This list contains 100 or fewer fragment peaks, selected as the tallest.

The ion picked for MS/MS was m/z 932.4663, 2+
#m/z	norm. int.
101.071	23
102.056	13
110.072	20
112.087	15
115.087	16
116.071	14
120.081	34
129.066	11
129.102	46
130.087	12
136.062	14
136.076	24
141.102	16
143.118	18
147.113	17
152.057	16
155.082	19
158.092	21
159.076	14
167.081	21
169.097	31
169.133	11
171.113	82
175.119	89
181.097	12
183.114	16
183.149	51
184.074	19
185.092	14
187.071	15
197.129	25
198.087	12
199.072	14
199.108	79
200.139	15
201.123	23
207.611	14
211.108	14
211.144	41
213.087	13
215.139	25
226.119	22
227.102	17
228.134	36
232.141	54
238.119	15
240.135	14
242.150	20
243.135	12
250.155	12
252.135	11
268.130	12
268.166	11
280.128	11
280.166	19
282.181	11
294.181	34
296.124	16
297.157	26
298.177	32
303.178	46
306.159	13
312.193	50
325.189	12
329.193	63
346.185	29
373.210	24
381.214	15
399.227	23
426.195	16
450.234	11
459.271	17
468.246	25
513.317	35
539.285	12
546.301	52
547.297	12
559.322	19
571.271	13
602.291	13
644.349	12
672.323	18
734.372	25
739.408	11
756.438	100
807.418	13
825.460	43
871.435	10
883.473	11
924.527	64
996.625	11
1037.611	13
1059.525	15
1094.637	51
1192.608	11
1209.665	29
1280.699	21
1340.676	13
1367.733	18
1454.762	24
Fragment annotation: 756.438 = y7, 175.119 = y1, 171.113 = a2, 199.108 = b2, 924.527 = y9-H3PO4, 232.141 = y2, 546.301 = y5, 1094.637 = y11-H3PO4, 183.149 = internal PL-CO, 312.193 = b3, 825.460 = y8-H3PO4, 211.144 = internal PL, 228.134 = internal LN, 294.181 = b3-H2O, 298.177 = internal PLS, 1209.665 = y12-H3PO4, 346.185 = y3, 468.246 = b5-H2O, 1454.762 = y15-H3PO4, 399.227 = b4, 201.123 = internal LS, 158.092 = y1-NH3, 1280.699 = y13-H3PO4, 280.166 = internal PLS-H2O, 672.323 = b7, 1367.733 = y14-H3PO4, 459.271 = y4, 183.114 = internal LS-H2O, 112.087 = imm(R-NH3), 187.071 = internal AD, 200.139 = internal LN-CO, 381.214 = b4-H2O, 159.076 = internal SA, 1037.611 = y10-H3PO4, 571.271 = internal PLSSAD, 539.285 = b6-H2O, 181.097 = b2-H2O, 739.408 = y7-NH3, 1192.608 = y11, 883.473 = prec-H3PO4^2+
Proposed peptides:
1) TPLSSADGLVS(ph)PISLNGR, probability 99%
Elemental formula: C76H131N22O30P
Share of listed intensity explained: 54%
Bonds covered: 10 of 17
From protein: PNPLA domain-containing protein (NCU04670, V5ILW7)
Protein positions: 596-613
Protein's organism: Neurospora crassa
Measured neutral mass: 1862.918 Da
Residues the ladder does not order: T1-P2, S5-D7, G8-S11, P12-I13

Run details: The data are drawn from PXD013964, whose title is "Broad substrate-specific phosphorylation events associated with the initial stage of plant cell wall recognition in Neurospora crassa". Sample origin: Neurospora crassa. Conditions of this sample: strain: FGSC 2489; genotype: wild type; medium: Vogel's salts, pre-grown on 2% sucrose; treatment: glucomannodextrins; dose: 2 mM; time: 2 minute; extract: IMAC phosphopeptide enrichment. The protease used was trypsin. The peptides were measured on Q Exactive.